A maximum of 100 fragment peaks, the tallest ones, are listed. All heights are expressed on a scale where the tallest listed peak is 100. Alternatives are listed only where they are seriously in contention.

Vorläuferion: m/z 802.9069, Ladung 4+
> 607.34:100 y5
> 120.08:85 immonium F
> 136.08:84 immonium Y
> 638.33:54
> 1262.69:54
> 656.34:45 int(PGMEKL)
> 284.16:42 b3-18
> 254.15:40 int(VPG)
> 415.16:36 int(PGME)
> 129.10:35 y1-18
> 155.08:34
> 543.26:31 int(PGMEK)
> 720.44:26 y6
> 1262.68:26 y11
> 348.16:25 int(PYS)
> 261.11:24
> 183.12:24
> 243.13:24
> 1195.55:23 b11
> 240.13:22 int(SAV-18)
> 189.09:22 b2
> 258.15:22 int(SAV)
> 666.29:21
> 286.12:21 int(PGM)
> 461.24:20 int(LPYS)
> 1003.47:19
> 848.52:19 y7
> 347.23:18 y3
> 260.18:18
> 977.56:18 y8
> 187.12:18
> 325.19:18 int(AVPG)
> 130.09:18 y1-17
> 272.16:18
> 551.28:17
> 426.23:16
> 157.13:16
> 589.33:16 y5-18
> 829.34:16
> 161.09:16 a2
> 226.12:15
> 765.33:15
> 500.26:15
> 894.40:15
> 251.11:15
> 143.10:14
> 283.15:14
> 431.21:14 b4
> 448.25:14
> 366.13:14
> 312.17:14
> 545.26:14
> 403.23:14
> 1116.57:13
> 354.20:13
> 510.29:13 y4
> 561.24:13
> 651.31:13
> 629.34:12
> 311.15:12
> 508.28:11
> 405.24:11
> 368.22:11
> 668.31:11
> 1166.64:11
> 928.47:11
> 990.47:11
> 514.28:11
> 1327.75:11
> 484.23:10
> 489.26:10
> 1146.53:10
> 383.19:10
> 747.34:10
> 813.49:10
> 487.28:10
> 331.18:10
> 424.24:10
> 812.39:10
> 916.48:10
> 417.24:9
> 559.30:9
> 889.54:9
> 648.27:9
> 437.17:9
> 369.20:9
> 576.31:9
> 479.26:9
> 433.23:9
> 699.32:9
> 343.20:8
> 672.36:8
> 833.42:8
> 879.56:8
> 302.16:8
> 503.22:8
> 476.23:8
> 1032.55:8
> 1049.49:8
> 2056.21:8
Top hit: STLEVGDKSYDYFALSAVPGMEKLPYSLK
Confidence: strong, 90%
Formula: C147H226N32O46S; Monoisotopic mass: 3207.6050 Da; Matched intensity: 46%; Bonds covered: 10 of 28; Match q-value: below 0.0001; Order taken from the database: S1-T2, L3-E4, V5-D11, Y12-V18, P19-M21, S27-K29

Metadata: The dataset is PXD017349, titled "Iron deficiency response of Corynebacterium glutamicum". Taxonomy: Corynebacterium glutamicum ATCC 13032. Sample conditions: strain: ATCC 13032; genotype: wild type; material: cells; medium: glucose minimal medium; time: late exponential phase; treatment: regular iron; dose: 36 µM iron. Digest: trypsin. Which instrument? TripleTOF 6600.